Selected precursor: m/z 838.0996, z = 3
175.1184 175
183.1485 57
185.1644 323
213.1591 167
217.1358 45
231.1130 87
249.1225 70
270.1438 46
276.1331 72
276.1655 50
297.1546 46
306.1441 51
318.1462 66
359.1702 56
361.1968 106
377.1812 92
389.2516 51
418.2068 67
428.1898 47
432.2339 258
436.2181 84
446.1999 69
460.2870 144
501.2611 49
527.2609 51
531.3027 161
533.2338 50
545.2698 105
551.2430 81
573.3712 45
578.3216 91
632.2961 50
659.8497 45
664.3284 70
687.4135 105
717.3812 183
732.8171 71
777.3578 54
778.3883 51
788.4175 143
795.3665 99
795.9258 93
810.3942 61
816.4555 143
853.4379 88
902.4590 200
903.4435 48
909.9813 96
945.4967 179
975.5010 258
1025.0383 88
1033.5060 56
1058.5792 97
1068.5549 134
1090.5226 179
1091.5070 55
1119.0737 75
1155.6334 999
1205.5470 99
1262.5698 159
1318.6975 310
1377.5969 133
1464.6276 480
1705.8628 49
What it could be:
1. AGFTSVMIDGSKYPLEENIALTR	almost certain
Modified residues: none | Theoretical neutral mass: 2511.2679 Da | Precursor mass error: +3.6 ppm | Explained intensity: 51% | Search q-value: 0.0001 | Residues the ladder does not order: A1-F3, G10-K12
Matched peaks:
- 175.1184: y1
- 231.1130: FT-H2O internal
- 249.1225: FT internal
- 276.1331: b3
- 276.1655: y2
- 306.1441: GFT internal
- 318.1462: SVM internal
- 359.1702: b4-H2O
- 377.1812: b4
- 389.2516: y3
- 436.2181: GSKY internal
- 446.1999: b5-H2O
- 460.2870: y4
- 545.2698: b6-H2O
- 573.3712: y5
- 578.3216: y10(2+)
- 659.8497: y11(2+)
- 687.4135: y6
- 795.9258: y14(2+)
- 816.4555: y7
- 853.4379: y15(2+)
- 909.9813: y16(2+)
- 945.4967: y8
- 975.5010: y17(2+)
- 1025.0383: y18(2+)
- 1058.5792: y9
- 1068.5549: y19(2+)
- 1155.6334: y10
- 1318.6975: y11
- 1705.8628: y15

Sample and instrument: The sample comes from Moorella thermoacetica ATCC 39073. The study asks how sporulation temperature affects the structure and protein composition of Moorella thermoacetica spores. Spores were produced at the optimal (55 °C) or low-limit (45 °C) temperature, and total spore protein extracts were compared by label-free shotgun proteomics on three biological replicates per temperature. Sample conditions: strain: ATCC 39073; material: spores; treatment: sporulation at 55 °C; medium: meat liver agar; extract: total spore protein extract. Protease for the digest: trypsin. MS/MS on Exactive Plus, fragmentation by HCD.